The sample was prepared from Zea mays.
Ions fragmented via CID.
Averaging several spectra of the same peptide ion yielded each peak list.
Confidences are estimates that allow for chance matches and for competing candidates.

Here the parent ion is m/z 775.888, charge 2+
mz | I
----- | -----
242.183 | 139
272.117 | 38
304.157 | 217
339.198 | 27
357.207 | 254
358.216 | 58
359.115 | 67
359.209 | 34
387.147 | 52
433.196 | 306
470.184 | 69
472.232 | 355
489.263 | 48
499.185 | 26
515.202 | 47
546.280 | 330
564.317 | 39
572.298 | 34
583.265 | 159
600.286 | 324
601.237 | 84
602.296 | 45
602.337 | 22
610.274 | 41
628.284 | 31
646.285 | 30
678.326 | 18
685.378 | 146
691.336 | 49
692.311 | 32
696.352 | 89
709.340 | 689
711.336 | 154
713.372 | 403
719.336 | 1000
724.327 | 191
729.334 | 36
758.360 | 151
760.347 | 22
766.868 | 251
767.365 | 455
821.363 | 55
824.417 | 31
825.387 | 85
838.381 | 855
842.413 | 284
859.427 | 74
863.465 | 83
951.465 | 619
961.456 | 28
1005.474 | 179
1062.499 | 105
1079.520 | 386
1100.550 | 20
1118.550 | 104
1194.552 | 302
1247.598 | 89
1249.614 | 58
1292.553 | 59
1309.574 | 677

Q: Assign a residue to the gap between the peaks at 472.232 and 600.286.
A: With a residue mass of 128.059, glutamine (Q) matches the gap of 128.054.

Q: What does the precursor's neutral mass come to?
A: 1549.761 Da. Working: subtract the proton mass 1.00728 from the m/z, then multiply by 2.

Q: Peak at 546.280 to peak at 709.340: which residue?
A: A residue mass of 163.063, that of tyrosine (Y), matches the observed gap of 163.060.

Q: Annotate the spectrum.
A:
mz,ion
304.157,y2+
433.196,y3+
546.280,y4+
709.340,y5+
838.381,y6+
951.465,y7+
1079.520,y8+
1194.552,y9+
1309.574,y10+
719.336,y11++
242.183,b2+
357.207,b3+
472.232,b4+
600.286,b5+
713.372,b6+
842.413,b7+
1005.474,b8+
1118.550,b9+
1247.598,b10+
691.336,y5-H2O+
692.311,y5-NH3+
821.363,y6-NH3+
1062.499,y8-NH3+
1292.553,y10-NH3+
646.285,y10-H2O++
339.198,b3-H2O+
583.265,b5-NH3+
696.352,b6-NH3+
825.387,b7-NH3+
1100.550,b9-H2O+
572.298,a5+
685.378,a6+
766.868,p-H2O++
767.365,p-NH3++
359.115,int DDQ
358.216,b3+ 13C

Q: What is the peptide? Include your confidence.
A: LKDDQLEYLEER
ID confidence: 0.99
Close rivals: none

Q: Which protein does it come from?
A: Heat shock protein 82 (HSP82, Q08277), residues 189 to 200.